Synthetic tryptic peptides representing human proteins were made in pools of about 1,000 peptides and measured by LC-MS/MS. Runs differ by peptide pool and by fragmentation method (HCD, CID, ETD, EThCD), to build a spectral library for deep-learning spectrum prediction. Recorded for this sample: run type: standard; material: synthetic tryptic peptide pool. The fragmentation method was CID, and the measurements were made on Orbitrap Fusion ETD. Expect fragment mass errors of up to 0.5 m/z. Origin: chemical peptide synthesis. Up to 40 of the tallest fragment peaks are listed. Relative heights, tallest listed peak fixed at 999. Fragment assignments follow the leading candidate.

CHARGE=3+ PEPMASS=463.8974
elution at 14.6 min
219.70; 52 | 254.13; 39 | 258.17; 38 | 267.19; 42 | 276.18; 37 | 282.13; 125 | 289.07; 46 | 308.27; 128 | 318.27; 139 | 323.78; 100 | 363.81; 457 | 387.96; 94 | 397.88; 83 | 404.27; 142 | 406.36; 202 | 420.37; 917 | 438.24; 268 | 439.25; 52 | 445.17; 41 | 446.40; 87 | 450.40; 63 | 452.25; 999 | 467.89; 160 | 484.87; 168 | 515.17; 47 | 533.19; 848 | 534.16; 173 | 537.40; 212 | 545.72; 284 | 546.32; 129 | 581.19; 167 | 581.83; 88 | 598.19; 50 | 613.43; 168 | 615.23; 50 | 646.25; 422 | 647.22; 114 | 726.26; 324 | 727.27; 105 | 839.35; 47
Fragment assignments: b7-H2O++ (420.37); y4 (533.19); b6-H2O++ (363.81); y5 (646.25); b6-H2O (726.26); y8++ (545.72); b4-H2O (438.24); y4 13C (534.16); b8-H2O++ (484.87); b10-H2O++ (613.43); y9++ (581.19); y7++ (467.89); y3 (404.27); b3-H2O (282.13); y5 13C (647.22); b6-H2O 13C (727.27); y5++ (323.78); y6++ or y9+++ (387.96); b5-H2O (598.19); b7-H2O (839.35); y4-H2O (515.17); y4++ (267.19); y2-H2O (258.17); y2 (276.18)
Proposed peptide: EVARC[Carbamidomethyl]QLEQEK (99%)
PTMs: carbamidomethylation on C5
Monoisotopic mass: 1388.6718 Da
Error: -1.0 ppm
Bonds covered: 7 of 10
Observed mass: 1388.670 Da